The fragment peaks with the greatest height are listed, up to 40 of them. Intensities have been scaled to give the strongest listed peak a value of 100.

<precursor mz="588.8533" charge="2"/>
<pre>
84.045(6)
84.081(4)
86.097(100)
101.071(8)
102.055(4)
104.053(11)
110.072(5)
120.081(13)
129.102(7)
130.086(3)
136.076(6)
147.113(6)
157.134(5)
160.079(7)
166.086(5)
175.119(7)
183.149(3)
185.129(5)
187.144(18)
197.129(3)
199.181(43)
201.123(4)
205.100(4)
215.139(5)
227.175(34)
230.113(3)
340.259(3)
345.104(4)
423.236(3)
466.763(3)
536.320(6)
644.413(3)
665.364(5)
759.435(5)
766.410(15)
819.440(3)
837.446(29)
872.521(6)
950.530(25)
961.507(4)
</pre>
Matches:
1) LLIATELFTR | 0.99
Chemical formula: C55H93N13O15
Matched intensity: 72%
Cleavages seen: 7 of 9
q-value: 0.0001
Source protein: ATP-dependent RNA helicase p54 (GL50803_002098, A8BG41)
Measured neutral mass: 1175.692 Da
Assignments:
m/z 84.045: E-H2O immonium
m/z 86.097: L/I immonium
m/z 102.055: E immonium
m/z 120.081: F immonium
m/z 157.134: internal-IA-CO
m/z 175.119: y1
m/z 185.129: internal-IA
m/z 199.181: a2
m/z 227.175: b2
m/z 340.259: b3
m/z 423.236: y3
m/z 466.763: y8-H2O++
m/z 536.320: y4
m/z 665.364: y5
m/z 766.410: y6
m/z 819.440: y7-H2O
m/z 837.446: y7
m/z 950.530: y8

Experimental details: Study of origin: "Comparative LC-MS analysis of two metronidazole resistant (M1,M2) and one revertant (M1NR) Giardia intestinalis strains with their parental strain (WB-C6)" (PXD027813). The sample was prepared from Giardia lamblia ATCC 50803. Experimental condition: material: trophozoite cells; medium: TYI-S-33; strain: WB-C6; genotype: parental, metronidazole sensitive. For digestion, trypsin was used. Spectra were acquired by HCD fragmentation; the instrument was Q Exactive Plus.